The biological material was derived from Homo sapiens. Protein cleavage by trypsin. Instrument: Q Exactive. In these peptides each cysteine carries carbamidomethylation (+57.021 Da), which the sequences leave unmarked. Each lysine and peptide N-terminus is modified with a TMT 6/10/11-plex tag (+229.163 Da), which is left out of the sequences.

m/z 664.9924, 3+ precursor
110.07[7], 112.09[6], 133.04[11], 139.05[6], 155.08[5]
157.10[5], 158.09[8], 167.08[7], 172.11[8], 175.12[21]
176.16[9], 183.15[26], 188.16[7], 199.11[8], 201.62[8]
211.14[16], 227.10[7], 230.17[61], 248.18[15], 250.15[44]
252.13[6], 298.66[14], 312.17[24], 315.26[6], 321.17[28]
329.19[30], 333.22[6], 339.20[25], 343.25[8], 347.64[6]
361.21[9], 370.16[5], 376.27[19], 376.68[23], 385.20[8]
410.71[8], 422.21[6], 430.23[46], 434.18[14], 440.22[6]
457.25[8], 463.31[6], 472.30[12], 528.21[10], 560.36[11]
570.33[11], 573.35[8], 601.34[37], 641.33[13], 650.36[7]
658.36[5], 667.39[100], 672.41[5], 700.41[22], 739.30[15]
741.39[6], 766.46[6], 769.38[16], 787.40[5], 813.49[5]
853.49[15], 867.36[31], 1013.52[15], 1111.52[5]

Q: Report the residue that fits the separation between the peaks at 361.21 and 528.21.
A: gap=167.00; residue=serine (S) with phosphorylation; residue mass=167.00

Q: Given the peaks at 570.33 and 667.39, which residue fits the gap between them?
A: A difference of 97.06 is observed; it matches proline (P), residue mass 97.05.

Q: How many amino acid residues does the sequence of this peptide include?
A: Number of residues: 15.

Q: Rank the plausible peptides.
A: MS(ph)PNQLCSVPLQPGR
Est. probability: 0.99
Competing matches: none close

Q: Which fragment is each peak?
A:
112.09  imm(R-NH3)
133.04  imm(C(cam))
155.08  PG internal
158.09  y1-NH3
175.12  y1
183.15  PL-CO internal
211.14  PL internal
230.17  cleaved tag
312.17  y3-NH3
329.19  y3
333.22  a1
339.20  PLQ internal
361.21  b1
430.23  b2-H3PO4
440.22  y4-NH3
457.25  y4
528.21  b2
570.33  y5
641.33  b4-H3PO4
650.36  y6-NH3
667.39  y6
739.30  b4
766.46  y7
769.38  b5-H3PO4
853.49  y8
867.36  b5
1013.52  y9